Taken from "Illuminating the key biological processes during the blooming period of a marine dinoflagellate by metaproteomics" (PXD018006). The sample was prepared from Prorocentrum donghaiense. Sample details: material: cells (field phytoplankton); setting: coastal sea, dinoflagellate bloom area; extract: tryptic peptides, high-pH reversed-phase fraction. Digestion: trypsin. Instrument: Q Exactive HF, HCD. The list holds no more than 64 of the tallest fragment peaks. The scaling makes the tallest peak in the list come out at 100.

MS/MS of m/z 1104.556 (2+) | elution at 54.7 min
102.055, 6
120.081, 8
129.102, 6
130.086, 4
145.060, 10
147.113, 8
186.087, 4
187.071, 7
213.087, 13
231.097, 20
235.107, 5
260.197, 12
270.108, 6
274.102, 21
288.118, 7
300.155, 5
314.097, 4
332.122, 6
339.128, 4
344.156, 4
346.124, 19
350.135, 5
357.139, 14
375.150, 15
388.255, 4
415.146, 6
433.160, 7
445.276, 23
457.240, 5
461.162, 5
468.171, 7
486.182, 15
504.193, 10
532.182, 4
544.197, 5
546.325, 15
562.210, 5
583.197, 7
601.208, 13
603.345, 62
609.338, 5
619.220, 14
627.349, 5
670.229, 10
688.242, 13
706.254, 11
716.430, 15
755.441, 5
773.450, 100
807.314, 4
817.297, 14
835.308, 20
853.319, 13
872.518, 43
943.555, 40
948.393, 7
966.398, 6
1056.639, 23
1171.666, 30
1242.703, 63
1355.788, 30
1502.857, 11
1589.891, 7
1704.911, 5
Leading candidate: SGETEDSFIADLAVGLGTGQIK
Reliability: 0.99
Competing matches: nothing close
PTMs: none
Calculated monoisotopic mass: 2207.0958 Da
Intensity explained: 89%
Bonds covered: 20 of 21
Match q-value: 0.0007
From protein: phosphopyruvate hydratase (PCOR1329_LOCUS6598, A0ABN9PW94)
Precursor neutral mass: 2207.097 Da
Stretches of unproven order: S1-G2
Marked peaks: 773.450 y8, 1242.703 y13, 603.345 y6, 872.518 y9, 943.555 y10, 1171.666 y12, 1355.788 y14, 445.276 y4, 1056.639 y11, 274.102 b3, 835.308 b8-H2O, 231.097 int ET, 346.124 int TED, 375.150 b4, 716.430 y7, 486.182 b5-H2O, 546.325 y5, 619.220 b6, 357.139 b4-H2O, 213.087 int ET-H2O, 601.208 b6-H2O, 688.242 b7-H2O, 853.319 b8, 260.197 y2, 1502.857 y15, 706.254 b7, 504.193 b5, 145.060 b2, 120.081 imm. F, 147.113 y1, 187.071 int GE, 1589.891 y16, 948.393 b9-H2O, 288.118 int GET, 102.055 imm. E, 129.102 y1-H2O, 966.398 b9, 270.108 int GET-H2O, 332.122 int DSF-H2O, 1704.911 y17, 300.155 int IAD, 235.107 int SF, 350.135 int DSF, 755.441 y8-H2O, 388.255 y3, 130.086 y1-NH3, 186.087 int GQ, 344.156 int GTGQ